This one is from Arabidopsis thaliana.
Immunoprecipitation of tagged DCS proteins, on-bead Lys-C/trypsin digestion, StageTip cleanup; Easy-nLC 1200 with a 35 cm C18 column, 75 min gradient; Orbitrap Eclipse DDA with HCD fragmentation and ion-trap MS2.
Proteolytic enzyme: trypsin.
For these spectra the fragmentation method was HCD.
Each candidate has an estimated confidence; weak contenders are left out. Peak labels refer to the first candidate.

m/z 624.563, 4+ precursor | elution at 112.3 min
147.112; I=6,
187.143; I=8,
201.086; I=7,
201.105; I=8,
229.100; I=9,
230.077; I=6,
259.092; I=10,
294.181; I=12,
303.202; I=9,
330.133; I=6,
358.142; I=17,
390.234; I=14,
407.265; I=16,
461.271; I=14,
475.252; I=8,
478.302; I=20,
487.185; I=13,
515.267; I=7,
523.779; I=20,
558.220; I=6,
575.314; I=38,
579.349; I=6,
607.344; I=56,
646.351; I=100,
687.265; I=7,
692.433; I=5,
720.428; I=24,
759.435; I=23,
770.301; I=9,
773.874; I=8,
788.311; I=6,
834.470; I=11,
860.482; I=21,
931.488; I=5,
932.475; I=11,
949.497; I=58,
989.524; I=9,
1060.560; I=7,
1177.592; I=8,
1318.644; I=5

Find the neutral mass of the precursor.
It comes to 2494.223 Da, via (m/z − 1.00728) × 4.

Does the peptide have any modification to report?
Nope.

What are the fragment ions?
147.112 y1 | 303.202 y3 | 390.234 y4 | 461.271 y5 | 575.314 y6 | 646.351 y7 | 759.435 y8 | 860.482 y9 | 989.524 y10 | 1060.560 y11 | 1318.644 y13 | 773.874 y15^2 | 294.181 b3 | 407.265 b4 | 478.302 b5 | 607.344 b6 | 720.428 b7 | 834.470 b8 | 949.497 b9 | 1177.592 b11 | 931.488 b9-H2O | 932.475 b9-NH3 | 579.349 a6 | 692.433 a7 | 201.086 internal AE | 201.105 internal PM-CO | 229.100 internal PM | 230.077 internal ND | 259.092 internal EE | 358.142 internal PME | 487.185 internal PMEE | 558.220 internal PMEEA | 687.265 internal PMEEAE

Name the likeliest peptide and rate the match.
PPVLAELNDPMEEAETIANASGVK
How sure: 0.99
Not ruled out: none in contention

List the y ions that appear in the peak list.
y1, y3, y4, y5, y6, y7, y8, y9, y10, y11, y13 and y15.

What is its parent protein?
DEAD-box ATP-dependent RNA helicase 35 (RH35, Q9LU46), residues 525 to 548 (other genes whose proteins hold it: 3).

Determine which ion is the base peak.
At m/z 646.351: y7, corresponding to the last 7 residues (ANASGVK), charge 1+.